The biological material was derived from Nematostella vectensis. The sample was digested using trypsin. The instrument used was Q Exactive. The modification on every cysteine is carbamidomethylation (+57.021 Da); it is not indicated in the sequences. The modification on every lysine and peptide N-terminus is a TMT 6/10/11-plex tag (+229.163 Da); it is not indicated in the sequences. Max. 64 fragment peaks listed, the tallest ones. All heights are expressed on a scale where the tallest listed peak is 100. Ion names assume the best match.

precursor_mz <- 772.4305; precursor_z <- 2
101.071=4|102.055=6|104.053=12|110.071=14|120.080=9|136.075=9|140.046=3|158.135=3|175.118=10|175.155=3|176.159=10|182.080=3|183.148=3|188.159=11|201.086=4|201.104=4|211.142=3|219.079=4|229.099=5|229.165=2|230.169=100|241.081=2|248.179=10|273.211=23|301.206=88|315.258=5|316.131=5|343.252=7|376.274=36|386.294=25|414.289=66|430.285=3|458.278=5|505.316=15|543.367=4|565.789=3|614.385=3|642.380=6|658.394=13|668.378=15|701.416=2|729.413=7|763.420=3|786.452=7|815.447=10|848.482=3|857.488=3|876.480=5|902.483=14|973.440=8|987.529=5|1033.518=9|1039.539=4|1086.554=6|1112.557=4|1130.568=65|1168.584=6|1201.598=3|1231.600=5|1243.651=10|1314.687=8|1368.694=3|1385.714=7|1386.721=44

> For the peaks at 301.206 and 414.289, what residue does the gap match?
The match is leucine or isoleucine (L/I): gap 113.083, residue mass 113.084.

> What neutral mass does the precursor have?
It is 1542.846 Da, since (m/z − 1.00728) × 2 gives that value.

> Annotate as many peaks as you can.
y_1 +K (376.274), y_2 +E (505.316), y_3 +Y (668.378), y_4 +F (815.447), y_5 +S (902.483), y_6 +M (1033.518), y_7 +P (1130.568), y_7^2 (565.789), y_8 +L (1243.651), b_1 +A (301.206), b_2 +L (414.289), b_4 +PM (642.380), b_5 +S (729.413), b_6 +F (876.480), b_7 +Y (1039.539), b_8 +E (1168.584), y_7-H2O (1112.557), a_1 (273.211), a_2 (386.294), a_4 (614.385), a_5 (701.416), a_6 (848.482), parent-H2O^2 (763.420), internal LP-CO (183.148), internal PM-CO (201.104), internal LP (211.142), internal MS (219.079), internal PM (229.099), internal PMS (316.131), Imm-E (102.055), Imm-M (104.053), Imm-F (120.080), Imm-Y (136.075), tag ion (230.169)

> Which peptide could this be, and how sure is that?
ALPMSFYEK
Estimated probability: 0.99